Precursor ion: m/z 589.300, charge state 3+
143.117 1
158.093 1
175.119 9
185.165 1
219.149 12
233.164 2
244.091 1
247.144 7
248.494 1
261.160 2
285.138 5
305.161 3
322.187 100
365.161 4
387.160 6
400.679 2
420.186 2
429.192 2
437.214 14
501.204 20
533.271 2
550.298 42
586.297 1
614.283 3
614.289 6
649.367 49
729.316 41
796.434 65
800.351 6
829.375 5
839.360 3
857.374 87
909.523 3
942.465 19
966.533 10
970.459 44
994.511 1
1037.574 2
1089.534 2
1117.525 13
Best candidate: RDDNIDAGLFVLDFR
Chance of being right: 0.99
Molecular formula: C78H120N22O25 | Calculated mass: 1764.8795 Da | Explained intensity: 98% | Precursor neutral mass: 1764.878 Da | Order not fixed by the main ion series: R1-D3
Peaks accounted for: y1-NH3 at 158.093, y1 at 175.119, internal-FV-CO at 219.149, internal-LF-CO at 233.164, internal-DAG at 244.091, internal-FV at 247.144, internal-LF at 261.160, y2-NH3 at 305.161, y2 at 322.187, b6 2+ at 365.161, b3 at 387.160, b7 2+ at 400.679, y3-NH3 at 420.186, b8 2+ at 429.192, y3 at 437.214, b4 at 501.204, y4-NH3 at 533.271, y4 at 550.298, a5 at 586.297, b5 at 614.289, y5 at 649.367, b6 at 729.316, y6 at 796.434, b7 at 800.351, a8 at 829.375, b8-H2O at 839.360, b8 at 857.374, y7 at 909.523, a9 at 942.465, y8 at 966.533, b9 at 970.459, y9 at 1037.574, a10 at 1089.534, b10 at 1117.525

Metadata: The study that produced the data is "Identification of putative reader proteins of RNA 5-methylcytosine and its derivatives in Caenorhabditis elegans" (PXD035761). The sample material stems from Caenorhabditis elegans. The sample: material: whole worm lysate, RNA bait pulldown; time: gravid adult; medium: NGM plates with E. coli HB101. Proteolysis was carried out with trypsin. Acquisition instrument: Q Exactive. Peaks come from MaxQuant's processed lists, in which most multiply charged fragments are given as 1+.